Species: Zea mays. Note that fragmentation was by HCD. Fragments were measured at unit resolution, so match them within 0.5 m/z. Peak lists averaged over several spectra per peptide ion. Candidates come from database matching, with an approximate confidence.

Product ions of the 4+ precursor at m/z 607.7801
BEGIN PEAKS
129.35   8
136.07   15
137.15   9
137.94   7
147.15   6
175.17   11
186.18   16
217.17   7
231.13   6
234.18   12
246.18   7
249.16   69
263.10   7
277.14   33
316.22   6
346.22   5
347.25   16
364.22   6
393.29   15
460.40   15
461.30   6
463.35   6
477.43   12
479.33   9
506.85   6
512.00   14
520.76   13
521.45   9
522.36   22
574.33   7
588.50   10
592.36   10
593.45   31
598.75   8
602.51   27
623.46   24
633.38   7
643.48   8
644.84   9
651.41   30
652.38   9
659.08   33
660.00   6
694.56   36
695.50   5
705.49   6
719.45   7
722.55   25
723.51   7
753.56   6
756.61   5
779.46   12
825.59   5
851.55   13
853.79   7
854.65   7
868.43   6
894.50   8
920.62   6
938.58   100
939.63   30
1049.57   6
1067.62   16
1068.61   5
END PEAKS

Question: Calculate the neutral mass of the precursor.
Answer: (m/z − 1.00728) × 4 = 2427.091 Da.

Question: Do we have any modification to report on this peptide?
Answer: Yes, record oxidation on M3.

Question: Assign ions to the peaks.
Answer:
694.56,b12^2
659.08,b11^2
593.45,b16^3 or b10-H2O^2
651.41,y5
602.51,b10^2
722.55,y6
522.36,y4
136.07,Imm-Y
393.29,y3
520.76,b9^2
779.46,y7
477.43,b8^2
175.17,y1
652.38,y5 iso1
894.50,y8
719.45,b6
246.18,y2
723.51,y6 iso1
633.38,y5-H2O
705.49,y6-NH3
825.59,b14^2

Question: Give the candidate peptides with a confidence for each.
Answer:
  RVM[Oxidation]DNSPHSYLAFDGAEEFAR (99%)